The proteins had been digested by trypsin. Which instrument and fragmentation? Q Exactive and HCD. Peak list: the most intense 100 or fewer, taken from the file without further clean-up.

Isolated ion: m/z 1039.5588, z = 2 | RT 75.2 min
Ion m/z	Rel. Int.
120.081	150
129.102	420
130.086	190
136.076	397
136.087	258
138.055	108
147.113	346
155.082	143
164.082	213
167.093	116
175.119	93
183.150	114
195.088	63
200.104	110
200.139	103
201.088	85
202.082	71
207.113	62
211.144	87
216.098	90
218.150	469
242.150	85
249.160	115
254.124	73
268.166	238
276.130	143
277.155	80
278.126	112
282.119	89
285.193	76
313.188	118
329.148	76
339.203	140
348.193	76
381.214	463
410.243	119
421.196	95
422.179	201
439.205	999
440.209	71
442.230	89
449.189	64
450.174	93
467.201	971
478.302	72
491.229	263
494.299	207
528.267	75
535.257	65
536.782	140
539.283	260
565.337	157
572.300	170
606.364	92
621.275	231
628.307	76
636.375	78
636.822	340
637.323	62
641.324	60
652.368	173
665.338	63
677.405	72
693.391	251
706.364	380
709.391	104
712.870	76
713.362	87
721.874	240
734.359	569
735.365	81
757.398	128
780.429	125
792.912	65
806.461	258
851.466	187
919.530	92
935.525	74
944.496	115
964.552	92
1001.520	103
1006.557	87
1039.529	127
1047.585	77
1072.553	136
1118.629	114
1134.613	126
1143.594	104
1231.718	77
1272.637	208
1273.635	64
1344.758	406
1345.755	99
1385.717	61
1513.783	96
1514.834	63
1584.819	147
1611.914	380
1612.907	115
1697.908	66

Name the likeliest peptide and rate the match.
ANSGHPGLPLGAAELGAALYAK, probability 99%

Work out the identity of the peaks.
147.113 = y(1) | 218.150 = y(2) | 381.214 = y(3) | 494.299 = y(4) | 565.337 = y(5) | 636.375 = y(6) | 693.391 = y(7) | 935.525 = y(9) | 1006.557 = y(10) | 1134.613 = y(12) | 1344.758 = y(14) | 1611.914 = y(17) | 806.461 = y(17)(2+) | 467.201 = b(5) | 621.275 = b(7) | 734.359 = b(8) | 944.496 = b(10) | 1001.520 = b(11) | 1072.553 = b(12) | 536.782 = b(12)(2+) | 1143.594 = b(13) | 572.300 = b(13)(2+) | 1272.637 = b(14) | 636.822 = b(14)(2+) | 1385.717 = b(15) | 721.874 = b(16)(2+) | 1513.783 = b(17) | 757.398 = b(17)(2+) | 1584.819 = b(18) | 792.912 = b(18)(2+) | 1697.908 = b(19) | 129.102 = y(1)-H2O | 130.086 = y(1)-NH3 | 200.139 = y(2)-H2O | 449.189 = b(5)-H2O | 450.174 = b(5)-NH3 | 528.267 = b(12)-NH3(2+) | 628.307 = b(14)-NH3(2+) | 712.870 = b(16)-H2O(2+) | 713.362 = b(16)-NH3(2+) | 439.205 = a(5) | 706.364 = a(8) | 155.082 = int PG | 167.093 = int GH-CO | 183.150 = int LP-CO | 195.088 = int GH | 200.104 = int GAA | 201.088 = int AE | 202.082 = int NS | 211.144 = int LP | 242.150 = int LGA | 249.160 = int LY-CO | 268.166 = int PGL | 277.155 = int LY | 282.119 = int SGH | 313.188 = int LGAA | 329.148 = int GAAE | 339.203 = int PLGA | 348.193 = int ALY | 410.243 = int PLGAA | 478.302 = int PGLPL | 539.283 = int PLGAAE | 136.076 = immonium Y | 440.209 = a(5)+i | 637.323 = b(14)(2+)+i | 735.365 = b(8)+i | 1273.635 = b(14)+i | 1345.755 = y(14)+i | 1612.907 = y(17)+i

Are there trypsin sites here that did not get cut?
Count: 0.

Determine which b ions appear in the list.
b5, b7, b8, b10, b11, b12, b13, b14, b15, b16, b17, b18 and b19.

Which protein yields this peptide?
Transketolase (tkt, Q73N48), residues 23 to 44.